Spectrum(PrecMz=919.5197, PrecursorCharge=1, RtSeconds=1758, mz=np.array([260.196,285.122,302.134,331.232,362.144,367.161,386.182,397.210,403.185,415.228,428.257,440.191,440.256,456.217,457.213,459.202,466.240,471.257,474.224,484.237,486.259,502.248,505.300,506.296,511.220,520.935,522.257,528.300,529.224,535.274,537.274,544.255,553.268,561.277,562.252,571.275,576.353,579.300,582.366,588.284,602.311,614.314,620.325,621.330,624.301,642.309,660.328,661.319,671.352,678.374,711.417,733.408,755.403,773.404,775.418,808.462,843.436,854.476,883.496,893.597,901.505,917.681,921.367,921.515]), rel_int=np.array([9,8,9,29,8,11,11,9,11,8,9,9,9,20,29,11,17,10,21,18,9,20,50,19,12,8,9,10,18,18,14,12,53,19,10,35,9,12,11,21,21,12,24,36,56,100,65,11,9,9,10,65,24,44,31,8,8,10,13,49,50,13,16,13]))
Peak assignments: 260.196 [y2+]; 331.232 [y3+]; 397.210 [b4-H2O+]; 403.185 [internal-LDSS]; 415.228 [b4+]; 484.237 [b5-H2O+]; 502.248 [b5+]; 505.300 [y5+]; 506.296 [y5+ iso1]; 571.275 [b6-H2O+]; 602.311 [y6-H2O+]; 620.325 [y6+]; 642.309 [b7-H2O+]; 660.328 [b7+]; 733.408 [y7+]; 755.403 [b8-H2O+]; 773.404 [b8+]; 901.505 [p-H2O+]
Peptide call: SVLDSSALK
Confidence in the match: 99%
Modifications: none
Calculated mass: 918.5022 Da
Backbone bonds with an ion: 7 of 8
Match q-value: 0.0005
Protein's organism: Homo sapiens

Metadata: The sample under study is from Homo sapiens. Sample conditions: material: pancreatic islets; clinical group: non-diabetic donor; treatment: none (untreated); extract: HLA class I-bound peptides (W6/32 immunoprecipitation). Digestion protocol: none (no protease). Run on timsTOF SCP.